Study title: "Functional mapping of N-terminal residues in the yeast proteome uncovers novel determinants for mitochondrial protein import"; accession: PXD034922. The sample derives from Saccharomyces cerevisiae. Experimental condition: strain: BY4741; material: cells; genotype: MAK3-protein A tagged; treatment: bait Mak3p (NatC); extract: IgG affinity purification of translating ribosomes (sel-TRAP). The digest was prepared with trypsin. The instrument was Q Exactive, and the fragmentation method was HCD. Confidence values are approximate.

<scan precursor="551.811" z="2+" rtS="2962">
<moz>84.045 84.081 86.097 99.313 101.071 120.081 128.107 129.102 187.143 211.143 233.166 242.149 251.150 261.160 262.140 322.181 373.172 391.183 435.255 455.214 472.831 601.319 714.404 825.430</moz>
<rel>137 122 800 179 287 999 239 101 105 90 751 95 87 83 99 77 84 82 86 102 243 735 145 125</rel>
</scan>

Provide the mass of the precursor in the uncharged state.
Take the m/z, subtract 1.00728, multiply what remains by 2, and you get 1101.607 Da.

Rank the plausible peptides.
  FLQLPIEDK [confident]

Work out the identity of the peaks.
84.045 imm E-H2O; 84.081 imm K-NH3; 86.097 imm L/I; 101.071 imm Q; 120.081 imm F; 129.102 y1-H2O; 211.143 internal LP; 233.166 a2; 242.149 internal LQ; 261.160 b2; 262.140 y2; 373.172 y3-H2O; 391.183 y3; 455.214 internal PIED; 601.319 y5; 714.404 y6; 825.430 y7-NH3

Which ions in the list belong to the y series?
y2, y3, y5 and y6.

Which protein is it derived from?
SWI/SNF complex subunit SWI3 (SWI3, P32591), residues 565 to 573.